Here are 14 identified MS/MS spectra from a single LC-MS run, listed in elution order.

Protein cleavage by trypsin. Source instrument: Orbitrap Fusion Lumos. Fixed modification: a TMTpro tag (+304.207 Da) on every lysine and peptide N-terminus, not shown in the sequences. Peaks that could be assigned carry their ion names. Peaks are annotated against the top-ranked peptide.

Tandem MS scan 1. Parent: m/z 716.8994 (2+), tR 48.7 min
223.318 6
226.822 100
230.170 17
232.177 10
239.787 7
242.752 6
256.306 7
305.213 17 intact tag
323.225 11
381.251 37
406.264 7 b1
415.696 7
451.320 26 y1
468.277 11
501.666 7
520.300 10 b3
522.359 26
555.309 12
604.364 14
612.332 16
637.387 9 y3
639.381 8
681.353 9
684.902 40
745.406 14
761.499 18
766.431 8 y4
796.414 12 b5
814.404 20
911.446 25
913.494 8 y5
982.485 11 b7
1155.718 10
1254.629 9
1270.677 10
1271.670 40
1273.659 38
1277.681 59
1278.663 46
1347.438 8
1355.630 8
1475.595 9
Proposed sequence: TGGFEEGK (prob. 90%)
Modified residues: only the fixed ones
Molecular formula: C51[13C]14H103N11[15N]4O20
Bonds covered: 5 of 7

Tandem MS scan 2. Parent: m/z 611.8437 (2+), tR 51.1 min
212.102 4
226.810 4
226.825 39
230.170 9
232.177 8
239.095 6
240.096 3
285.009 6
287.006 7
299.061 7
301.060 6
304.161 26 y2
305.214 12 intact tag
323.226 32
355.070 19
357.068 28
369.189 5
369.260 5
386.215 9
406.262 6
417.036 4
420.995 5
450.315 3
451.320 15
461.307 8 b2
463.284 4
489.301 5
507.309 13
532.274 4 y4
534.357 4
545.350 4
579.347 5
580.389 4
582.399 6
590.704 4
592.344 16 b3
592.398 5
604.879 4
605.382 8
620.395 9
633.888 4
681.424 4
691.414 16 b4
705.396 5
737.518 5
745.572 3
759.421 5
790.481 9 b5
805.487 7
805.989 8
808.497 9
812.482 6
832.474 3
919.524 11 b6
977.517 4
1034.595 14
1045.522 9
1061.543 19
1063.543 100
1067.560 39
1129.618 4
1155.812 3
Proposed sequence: GVMVVEER (prob. 90%)
Modified residues: only the fixed ones
Molecular formula: C46[13C]7H92N12[15N]2O16S
Bonds covered: 5 of 7

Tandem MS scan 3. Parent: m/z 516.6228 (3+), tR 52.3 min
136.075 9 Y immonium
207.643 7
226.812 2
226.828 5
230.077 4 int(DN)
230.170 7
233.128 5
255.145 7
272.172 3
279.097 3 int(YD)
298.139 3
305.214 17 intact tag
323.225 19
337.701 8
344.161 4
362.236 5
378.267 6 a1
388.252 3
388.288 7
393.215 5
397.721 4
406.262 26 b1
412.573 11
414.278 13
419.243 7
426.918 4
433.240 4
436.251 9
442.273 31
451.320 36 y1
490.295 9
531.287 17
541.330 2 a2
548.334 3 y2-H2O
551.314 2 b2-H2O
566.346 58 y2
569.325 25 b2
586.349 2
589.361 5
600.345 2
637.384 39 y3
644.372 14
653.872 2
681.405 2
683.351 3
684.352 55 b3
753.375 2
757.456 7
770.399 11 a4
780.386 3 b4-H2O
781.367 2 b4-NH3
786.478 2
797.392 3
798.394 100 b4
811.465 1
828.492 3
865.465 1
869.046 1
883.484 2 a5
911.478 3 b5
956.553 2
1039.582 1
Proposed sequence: TYDNLADK (prob. 99%)
Modified residues: only the fixed ones
Molecular formula: C56[13C]14H112N12[15N]4O22
Bonds covered: 7 of 7

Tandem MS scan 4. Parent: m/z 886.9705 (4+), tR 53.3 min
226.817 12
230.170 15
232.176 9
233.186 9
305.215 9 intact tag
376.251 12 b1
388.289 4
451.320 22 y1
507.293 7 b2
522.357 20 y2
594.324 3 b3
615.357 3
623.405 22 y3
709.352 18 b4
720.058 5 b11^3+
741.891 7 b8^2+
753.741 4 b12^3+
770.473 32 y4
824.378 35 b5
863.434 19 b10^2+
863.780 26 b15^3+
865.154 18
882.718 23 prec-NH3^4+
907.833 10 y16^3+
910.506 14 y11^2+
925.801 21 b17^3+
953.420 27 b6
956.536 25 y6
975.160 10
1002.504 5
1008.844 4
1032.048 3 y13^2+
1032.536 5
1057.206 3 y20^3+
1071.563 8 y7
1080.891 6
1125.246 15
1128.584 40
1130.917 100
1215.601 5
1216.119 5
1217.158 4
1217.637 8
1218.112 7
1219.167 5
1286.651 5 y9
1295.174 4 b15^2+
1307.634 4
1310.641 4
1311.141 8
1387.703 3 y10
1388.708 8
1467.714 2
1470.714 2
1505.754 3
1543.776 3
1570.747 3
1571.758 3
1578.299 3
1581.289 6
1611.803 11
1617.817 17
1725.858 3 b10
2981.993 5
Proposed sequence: AMSDDEPKQDKTSQDADFTAK (prob. 99%)
Modified residues: only the fixed ones
Molecular formula: C127[13C]28H250N30[15N]8O52S
Bonds covered: 16 of 20

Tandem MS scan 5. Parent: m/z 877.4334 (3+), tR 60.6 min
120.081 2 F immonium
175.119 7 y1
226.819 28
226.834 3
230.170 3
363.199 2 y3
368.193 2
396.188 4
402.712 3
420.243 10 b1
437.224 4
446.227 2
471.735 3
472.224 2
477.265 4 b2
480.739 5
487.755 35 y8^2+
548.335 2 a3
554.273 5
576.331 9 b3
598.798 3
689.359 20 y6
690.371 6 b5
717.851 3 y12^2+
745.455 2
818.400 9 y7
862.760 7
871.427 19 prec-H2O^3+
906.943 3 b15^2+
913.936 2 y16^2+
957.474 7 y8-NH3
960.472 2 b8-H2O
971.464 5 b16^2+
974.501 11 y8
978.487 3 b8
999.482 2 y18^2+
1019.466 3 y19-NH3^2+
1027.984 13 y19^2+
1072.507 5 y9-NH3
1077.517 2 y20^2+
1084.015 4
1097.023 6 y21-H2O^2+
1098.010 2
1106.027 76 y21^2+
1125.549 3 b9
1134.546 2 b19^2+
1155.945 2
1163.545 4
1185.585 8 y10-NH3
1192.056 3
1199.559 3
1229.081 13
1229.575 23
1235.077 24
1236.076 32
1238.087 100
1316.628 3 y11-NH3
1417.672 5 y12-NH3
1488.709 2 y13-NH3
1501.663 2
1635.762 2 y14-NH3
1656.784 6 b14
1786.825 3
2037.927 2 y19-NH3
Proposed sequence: DGVGGNSSFATMIDREPTQTSR (prob. 99%)
Modified residues: only the fixed ones
Molecular formula: C102[13C]7H177N31[15N]2O40S
Bonds covered: 14 of 21

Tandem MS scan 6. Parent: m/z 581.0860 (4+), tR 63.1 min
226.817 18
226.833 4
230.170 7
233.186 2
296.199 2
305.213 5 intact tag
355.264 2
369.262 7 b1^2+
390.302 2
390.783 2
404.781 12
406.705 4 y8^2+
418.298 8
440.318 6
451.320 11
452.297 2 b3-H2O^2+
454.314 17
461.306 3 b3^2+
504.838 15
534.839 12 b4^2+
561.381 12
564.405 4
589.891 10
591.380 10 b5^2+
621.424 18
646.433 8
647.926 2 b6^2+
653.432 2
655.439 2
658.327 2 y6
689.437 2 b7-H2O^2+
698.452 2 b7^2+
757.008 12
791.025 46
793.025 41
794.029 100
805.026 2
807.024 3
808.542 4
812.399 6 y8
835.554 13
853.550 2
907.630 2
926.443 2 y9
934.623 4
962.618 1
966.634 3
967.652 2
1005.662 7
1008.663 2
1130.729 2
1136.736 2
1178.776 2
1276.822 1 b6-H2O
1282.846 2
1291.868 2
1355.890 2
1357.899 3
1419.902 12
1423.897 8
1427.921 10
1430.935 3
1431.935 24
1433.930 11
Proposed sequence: KPSFLITNPGSNQGPR (prob. 90%)
Modified residues: only the fixed ones
Molecular formula: C91[13C]14H171N25[15N]4O29
Bonds covered: 8 of 15

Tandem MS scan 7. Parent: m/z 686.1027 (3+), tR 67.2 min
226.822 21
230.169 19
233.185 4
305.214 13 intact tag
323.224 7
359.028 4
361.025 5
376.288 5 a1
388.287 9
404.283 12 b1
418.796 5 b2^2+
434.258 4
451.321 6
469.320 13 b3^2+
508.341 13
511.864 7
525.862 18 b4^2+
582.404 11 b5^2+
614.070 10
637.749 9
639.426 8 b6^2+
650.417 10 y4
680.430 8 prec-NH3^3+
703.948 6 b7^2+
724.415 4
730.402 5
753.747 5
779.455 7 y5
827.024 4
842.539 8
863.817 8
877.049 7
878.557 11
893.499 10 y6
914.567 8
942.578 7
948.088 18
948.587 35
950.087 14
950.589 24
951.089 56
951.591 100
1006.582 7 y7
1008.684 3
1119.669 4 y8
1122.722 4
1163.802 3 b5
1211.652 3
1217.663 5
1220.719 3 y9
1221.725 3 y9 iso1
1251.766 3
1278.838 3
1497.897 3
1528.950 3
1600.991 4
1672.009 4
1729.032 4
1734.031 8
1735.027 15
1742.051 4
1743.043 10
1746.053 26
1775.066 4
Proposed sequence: VKTLLNEKAGA (prob. 99%)
Modified residues: only the fixed ones
Molecular formula: C74[13C]21H165N17[15N]6O25
Bonds covered: 7 of 10

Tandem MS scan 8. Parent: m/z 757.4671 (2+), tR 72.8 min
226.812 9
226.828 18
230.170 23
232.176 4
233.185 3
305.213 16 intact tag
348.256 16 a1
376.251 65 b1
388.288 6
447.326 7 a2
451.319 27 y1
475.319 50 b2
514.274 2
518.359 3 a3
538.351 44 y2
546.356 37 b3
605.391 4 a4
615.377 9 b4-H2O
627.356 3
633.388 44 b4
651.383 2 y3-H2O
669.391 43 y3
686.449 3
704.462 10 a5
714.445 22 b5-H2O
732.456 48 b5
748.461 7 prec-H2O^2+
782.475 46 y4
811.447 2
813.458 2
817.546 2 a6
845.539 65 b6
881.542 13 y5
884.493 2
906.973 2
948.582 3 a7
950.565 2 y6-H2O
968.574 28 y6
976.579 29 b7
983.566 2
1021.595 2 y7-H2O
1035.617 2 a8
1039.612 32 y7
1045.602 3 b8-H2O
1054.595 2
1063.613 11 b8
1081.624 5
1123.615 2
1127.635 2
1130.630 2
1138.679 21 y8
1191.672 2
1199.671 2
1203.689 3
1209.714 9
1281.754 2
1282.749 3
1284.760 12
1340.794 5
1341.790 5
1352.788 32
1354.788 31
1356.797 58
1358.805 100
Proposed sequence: AVASVLMSK (prob. 99%)
Modified residues: only the fixed ones
Molecular formula: C55[13C]14H122N12[15N]4O18S
Bonds covered: 8 of 8

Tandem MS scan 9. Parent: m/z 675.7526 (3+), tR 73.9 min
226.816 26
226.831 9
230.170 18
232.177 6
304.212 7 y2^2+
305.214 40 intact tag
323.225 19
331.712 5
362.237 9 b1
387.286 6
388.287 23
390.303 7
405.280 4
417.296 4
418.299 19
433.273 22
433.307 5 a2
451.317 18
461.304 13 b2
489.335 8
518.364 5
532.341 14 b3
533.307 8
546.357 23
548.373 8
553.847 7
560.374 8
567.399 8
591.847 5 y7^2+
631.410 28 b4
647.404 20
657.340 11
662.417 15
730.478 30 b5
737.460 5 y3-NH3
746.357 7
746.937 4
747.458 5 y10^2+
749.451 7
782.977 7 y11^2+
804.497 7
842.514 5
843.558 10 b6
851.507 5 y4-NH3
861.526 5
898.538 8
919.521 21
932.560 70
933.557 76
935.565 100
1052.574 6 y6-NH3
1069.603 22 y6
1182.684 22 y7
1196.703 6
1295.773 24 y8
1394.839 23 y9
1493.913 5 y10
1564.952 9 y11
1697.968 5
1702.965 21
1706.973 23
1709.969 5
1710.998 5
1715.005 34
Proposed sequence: GVAVVIINSNFKR (prob. 99%)
Modified residues: only the fixed ones
Molecular formula: C80[13C]14H159N21[15N]4O23
Bonds covered: 8 of 12

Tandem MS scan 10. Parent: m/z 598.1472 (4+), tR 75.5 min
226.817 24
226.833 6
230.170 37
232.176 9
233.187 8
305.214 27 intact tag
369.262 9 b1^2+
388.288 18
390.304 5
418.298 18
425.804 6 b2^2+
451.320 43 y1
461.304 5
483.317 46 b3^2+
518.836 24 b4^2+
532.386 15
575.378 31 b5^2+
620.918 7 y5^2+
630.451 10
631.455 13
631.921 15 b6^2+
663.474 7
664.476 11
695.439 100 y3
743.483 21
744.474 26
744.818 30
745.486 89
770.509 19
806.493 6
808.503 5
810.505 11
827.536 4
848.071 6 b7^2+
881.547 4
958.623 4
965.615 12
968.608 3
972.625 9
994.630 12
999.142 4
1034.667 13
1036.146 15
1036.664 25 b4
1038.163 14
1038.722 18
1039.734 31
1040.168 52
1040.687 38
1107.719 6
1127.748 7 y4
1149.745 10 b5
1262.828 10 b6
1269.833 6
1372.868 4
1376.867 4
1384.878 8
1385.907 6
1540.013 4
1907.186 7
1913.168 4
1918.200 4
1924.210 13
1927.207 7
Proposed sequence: KIDAIIKPFK (prob. 99%)
Modified residues: only the fixed ones
Molecular formula: C89[13C]28H197N17[15N]8O25
Bonds covered: 8 of 9

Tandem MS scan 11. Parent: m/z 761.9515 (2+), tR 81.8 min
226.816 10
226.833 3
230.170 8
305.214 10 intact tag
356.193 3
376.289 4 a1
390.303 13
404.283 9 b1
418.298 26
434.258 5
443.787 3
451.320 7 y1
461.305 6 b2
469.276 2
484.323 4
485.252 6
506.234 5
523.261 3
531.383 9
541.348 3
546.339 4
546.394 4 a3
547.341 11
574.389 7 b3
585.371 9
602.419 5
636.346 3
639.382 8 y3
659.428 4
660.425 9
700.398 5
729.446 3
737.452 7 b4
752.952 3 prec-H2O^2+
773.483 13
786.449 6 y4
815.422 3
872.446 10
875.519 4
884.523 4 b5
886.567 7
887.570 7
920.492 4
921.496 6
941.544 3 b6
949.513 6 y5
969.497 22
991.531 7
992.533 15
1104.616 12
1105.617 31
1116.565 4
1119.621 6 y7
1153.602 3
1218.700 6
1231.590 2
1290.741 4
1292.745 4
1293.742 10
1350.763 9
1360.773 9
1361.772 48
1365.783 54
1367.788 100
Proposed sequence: VGIYFGMK (prob. 90%)
Modified residues: only the fixed ones
Molecular formula: C60[13C]14H117N11[15N]4O16S
Bonds covered: 7 of 7

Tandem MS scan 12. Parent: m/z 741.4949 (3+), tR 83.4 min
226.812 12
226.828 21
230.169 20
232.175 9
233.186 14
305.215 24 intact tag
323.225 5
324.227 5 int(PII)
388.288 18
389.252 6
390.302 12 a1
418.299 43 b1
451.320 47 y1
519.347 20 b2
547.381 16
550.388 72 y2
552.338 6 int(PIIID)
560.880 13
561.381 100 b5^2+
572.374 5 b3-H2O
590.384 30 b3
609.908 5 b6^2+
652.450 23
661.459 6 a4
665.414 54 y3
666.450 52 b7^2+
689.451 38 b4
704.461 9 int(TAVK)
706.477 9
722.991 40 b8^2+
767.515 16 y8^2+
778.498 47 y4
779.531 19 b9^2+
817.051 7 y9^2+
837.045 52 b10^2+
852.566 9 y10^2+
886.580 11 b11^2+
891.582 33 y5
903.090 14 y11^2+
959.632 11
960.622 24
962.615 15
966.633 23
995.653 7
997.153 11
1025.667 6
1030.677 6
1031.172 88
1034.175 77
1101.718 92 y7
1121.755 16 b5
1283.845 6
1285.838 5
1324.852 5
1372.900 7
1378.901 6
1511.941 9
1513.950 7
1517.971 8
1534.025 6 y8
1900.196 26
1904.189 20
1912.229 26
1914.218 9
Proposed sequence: LTAVKPIIIDVK (prob. 99%)
Modified residues: only the fixed ones
Molecular formula: C86[13C]21H187N17[15N]6O25
Bonds covered: 11 of 11

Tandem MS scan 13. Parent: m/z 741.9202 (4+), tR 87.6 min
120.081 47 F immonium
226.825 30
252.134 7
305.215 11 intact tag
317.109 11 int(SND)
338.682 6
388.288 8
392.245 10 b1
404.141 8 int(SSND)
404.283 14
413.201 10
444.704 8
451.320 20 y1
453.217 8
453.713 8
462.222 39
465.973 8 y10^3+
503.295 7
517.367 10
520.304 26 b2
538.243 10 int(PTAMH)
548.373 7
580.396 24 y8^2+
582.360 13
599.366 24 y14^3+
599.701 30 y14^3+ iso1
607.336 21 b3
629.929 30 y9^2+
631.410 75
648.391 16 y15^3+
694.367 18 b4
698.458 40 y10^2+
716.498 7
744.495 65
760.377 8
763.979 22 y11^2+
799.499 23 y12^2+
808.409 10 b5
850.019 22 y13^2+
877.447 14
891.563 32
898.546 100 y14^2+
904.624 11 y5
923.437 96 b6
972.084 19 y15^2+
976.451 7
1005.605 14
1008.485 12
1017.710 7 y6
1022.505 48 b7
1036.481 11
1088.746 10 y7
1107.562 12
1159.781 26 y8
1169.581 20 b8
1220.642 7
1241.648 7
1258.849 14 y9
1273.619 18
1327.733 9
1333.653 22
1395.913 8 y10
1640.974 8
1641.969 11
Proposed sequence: SQSSNDVFPTAMHVAALLALRK (prob. 99%)
Modified residues: only the fixed ones
Molecular formula: C119[13C]14H220N32[15N]4O37S
Bonds covered: 18 of 21

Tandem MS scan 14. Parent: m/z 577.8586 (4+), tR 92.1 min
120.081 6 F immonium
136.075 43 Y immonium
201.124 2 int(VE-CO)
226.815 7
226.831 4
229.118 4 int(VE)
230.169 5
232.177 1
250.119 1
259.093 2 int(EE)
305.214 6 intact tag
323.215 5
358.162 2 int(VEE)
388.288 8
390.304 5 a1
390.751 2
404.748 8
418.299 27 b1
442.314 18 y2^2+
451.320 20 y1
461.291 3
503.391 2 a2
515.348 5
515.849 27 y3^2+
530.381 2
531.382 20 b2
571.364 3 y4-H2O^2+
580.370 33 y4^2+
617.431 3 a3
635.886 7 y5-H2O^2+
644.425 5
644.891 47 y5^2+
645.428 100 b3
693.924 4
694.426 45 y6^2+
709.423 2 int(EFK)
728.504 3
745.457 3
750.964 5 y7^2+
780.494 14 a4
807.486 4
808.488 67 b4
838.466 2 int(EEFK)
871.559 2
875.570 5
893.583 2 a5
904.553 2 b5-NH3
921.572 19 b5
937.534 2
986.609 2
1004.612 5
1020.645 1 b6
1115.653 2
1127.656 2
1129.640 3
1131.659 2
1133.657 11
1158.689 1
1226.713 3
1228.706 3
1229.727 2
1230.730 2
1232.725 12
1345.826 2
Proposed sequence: LINYLVEEFKK (prob. 99%)
Modified residues: only the fixed ones
Molecular formula: C91[13C]21H181N17[15N]6O27
Bonds covered: 10 of 10